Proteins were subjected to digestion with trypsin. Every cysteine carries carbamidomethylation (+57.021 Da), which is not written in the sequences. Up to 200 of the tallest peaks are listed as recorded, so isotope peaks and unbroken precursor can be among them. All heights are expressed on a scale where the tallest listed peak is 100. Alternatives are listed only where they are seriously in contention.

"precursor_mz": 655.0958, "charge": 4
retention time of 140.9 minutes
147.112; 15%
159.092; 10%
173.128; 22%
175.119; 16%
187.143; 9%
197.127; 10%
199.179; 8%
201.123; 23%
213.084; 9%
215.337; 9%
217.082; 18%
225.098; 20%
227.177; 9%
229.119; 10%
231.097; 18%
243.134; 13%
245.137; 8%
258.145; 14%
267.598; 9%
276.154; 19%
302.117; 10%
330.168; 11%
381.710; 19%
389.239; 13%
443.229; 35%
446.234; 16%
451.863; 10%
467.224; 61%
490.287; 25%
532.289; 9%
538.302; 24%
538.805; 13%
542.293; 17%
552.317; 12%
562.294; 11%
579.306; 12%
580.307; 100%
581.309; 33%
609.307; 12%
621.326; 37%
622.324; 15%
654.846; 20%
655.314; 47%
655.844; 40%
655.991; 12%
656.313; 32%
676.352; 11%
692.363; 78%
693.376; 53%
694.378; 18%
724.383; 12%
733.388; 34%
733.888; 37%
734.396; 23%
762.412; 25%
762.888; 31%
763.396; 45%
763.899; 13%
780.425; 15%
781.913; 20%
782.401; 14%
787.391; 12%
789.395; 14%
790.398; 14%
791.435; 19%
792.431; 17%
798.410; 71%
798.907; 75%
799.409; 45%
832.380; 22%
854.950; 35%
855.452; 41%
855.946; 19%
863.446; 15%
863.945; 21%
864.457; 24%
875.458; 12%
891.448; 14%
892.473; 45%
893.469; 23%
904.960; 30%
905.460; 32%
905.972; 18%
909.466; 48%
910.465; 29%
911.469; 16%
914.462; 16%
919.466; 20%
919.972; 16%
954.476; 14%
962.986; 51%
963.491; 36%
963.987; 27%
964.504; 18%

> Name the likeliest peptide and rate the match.
HSLEILSELATRDPYTVAMTLEK - near certain

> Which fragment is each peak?
y(1)	147.11
int(SL-CO)	173.13
int(IL-CO)	199.18
int(SL)	201.12
int(SE)	217.08
b(2)	225.10
int(IL)	227.18
int(LE)	243.13
y(2)-H2O	258.15
y(2)	276.15
int(SLE)	330.17
b(7)-H2O 2+	381.71
y(3)	389.24
b(8)-H2O 2+	446.23
b(4)	467.22
y(4)	490.29
a(5)	552.32
b(5)-H2O	562.29
b(5)	580.31
b(5) isotope	581.31
y(5)	621.33
y(5) isotope	622.32
y(6)	692.36
b(13)-H2O 2+	724.38
b(13) 2+	733.39
b(13) 2+ isotope	733.89
b(13) 2+ 2nd isotope	734.40
b(7)-H2O	762.41
y(13) 2+	762.89
y(13) 2+ isotope	763.40
y(13) 2+ 2nd isotope	763.90
b(7)	780.43
b(14) 2+	781.91
y(14)-H2O 2+	789.40
y(7)	791.44
y(7) isotope	792.43
y(14) 2+	798.41
y(14) 2+ isotope	798.91
y(14) 2+ 2nd isotope	799.41
y(15) 2+	854.95
y(15) 2+ isotope	855.45
y(15) 2+ 2nd isotope	855.95
b(15) 2+	863.45
b(15) 2+ isotope	863.95
y(8)-NH3	875.46
b(8)-H2O	891.45
y(8)	892.47
y(8) isotope	893.47
b(16)-H2O 2+	904.96
b(16)-H2O 2+ isotope	905.46
b(8)	909.47
b(8) isotope	910.47
b(8) 2nd isotope	911.47
y(16) 2+	919.47
y(16) 2+ isotope	919.97
y(17)-NH3 2+	954.48
y(17) 2+	962.99
y(17) 2+ isotope	963.49
y(17) 2+ 2nd isotope	963.99

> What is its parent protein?
SH3 domain-containing protein (TASH3, F4IL68), residues 325 to 347 (shared; other genes: 4).